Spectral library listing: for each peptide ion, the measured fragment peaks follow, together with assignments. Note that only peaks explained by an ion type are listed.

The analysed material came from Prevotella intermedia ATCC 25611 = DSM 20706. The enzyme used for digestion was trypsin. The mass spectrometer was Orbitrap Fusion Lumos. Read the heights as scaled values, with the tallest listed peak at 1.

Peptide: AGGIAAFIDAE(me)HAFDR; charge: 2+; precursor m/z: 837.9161
120.080,0.15 [imm F]
175.118,0.35 [y1+]
186.087,0.29 [b3+]
228.133,0.12 [int GGI]
271.176,0.60 [a4+]
290.148,0.20 [y2+]
299.171,0.38 [b4+]
342.213,0.37 [a5+]
370.208,0.29 [b5+]
413.250,0.28 [a6+]
437.213,0.13 [y3+]
441.245,0.12 [b6+]
508.250,0.16 [y4+]
560.318,0.11 [a7+]
588.314,0.11 [b7+]
617.796,0.10 [y10++]
645.309,0.24 [y5+]
688.832,0.13 [y12++]
788.367,0.17 [y6+]
859.404,0.83 [y7+]
974.430,1.00 [y8+]
1087.514,0.89 [y9+]
1234.582,0.97 [y10+]
1305.619,0.80 [y11+]
1376.656,0.58 [y12+]
Assignment confidence: 90%

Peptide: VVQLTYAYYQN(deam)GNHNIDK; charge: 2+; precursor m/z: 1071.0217
129.102,0.18 [y1-H2O+]
136.075,0.23 [imm Y]
147.112,0.14 [y1+]
171.149,0.46 [a2+]
199.144,0.69 [b2+]
214.155,0.18 [int QL-CO]
215.139,0.16 [int LT]
228.134,0.32 [int VQ]
242.150,0.24 [int QL]
262.139,0.14 [y2+]
325.187,0.39 [int QLT-H2O]
327.203,1.00 [b3+]
343.198,0.17 [int QLT]
489.267,0.25 [y4+]
523.325,0.14 [b5-H2O+]
541.333,0.12 [b5+]
626.326,0.36 [y5+]
780.365,0.17 [y7-NH3+]
797.391,0.50 [y7+]
895.390,0.19 [y8-NH3+]
912.417,0.74 [y8+]
1023.453,0.17 [y9-NH3+]
1186.510,0.14 [y10-NH3+]
1203.536,0.40 [y10+]
1349.573,0.14 [y11-NH3+]
1366.601,0.33 [y11+]
1437.643,0.35 [y12+]
1600.705,0.24 [y13+]
1701.747,0.17 [y14+]
Assignment confidence: 98%